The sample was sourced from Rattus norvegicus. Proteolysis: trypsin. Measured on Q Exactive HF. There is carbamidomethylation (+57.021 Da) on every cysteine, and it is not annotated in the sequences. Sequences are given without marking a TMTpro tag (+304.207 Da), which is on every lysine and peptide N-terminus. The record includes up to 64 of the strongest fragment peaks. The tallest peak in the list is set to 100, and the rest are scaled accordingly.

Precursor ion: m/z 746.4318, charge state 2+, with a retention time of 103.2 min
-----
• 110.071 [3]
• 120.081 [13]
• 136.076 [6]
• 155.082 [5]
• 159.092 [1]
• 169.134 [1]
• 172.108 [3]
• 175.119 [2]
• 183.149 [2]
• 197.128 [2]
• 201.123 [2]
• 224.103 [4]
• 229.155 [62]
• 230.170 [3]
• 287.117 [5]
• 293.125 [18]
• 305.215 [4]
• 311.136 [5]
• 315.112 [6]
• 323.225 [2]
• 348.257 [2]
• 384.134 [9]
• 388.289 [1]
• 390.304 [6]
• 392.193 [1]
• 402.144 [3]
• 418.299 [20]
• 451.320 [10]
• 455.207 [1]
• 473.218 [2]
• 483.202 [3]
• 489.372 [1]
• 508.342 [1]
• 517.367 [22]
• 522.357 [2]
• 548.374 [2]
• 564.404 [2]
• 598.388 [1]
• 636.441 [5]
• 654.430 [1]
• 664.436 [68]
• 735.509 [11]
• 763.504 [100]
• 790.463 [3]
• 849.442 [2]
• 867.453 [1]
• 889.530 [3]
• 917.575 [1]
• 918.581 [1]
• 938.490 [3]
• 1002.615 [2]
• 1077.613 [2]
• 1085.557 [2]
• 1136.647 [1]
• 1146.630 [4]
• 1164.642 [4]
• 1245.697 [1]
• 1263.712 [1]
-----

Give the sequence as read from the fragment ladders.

The 2+ precursor at m/z 746.4318 corresponds to a neutral mass of 1490.849 Da.

Take a proton (1.007) as the start and read the b series from the N-terminus:
b1 418.299: +417.292 = L/I with the terminal +304.21
b2 517.367: +99.068 = V
b3 664.436: +147.069 = F
b4 763.504: +99.068 = V
b6 917.575: +154.071 = a gap that could be G + P
b7 1077.613: +160.038 = C(+57.02)
b8 1164.642: +87.029 = S
b9 1263.712: +99.070 = V
Going from the last b ion to the whole peptide (MH+ minus water): 210.13 = a gap that could be L/I + P

From these steps alone: LVFV[154.071]CSV[210.13]. Leu and Ile weigh the same, so both are written L.

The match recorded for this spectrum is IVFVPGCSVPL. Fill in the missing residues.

PG weighs 154.074, for the gap of 154.071.
PL weighs 210.137, for the gap of 210.13.
Whole peptide: calculated 1490.849 Da, measured 1490.849.

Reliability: 0.99
Peak identities: 763.504 (b4), 664.436 (b3), 229.155 (y2), 517.367 (b2), 418.299 (b1), 120.081 (imm. F), 735.509 (a4), 315.112 (int PGC), 390.304 (a1), 155.082 (int PG), 636.441 (a3), 305.215 (tag ion), 1146.630 (b8-H2O), 1164.642 (b8), 402.144 (int PGCS), 1077.613 (b7), 197.128 (int VP), 1263.712 (b9), 169.134 (int VP-CO), 918.581 (b6 M+1), 1136.647 (a8), 917.575 (b6), 489.372 (a2), 1245.697 (b9-H2O)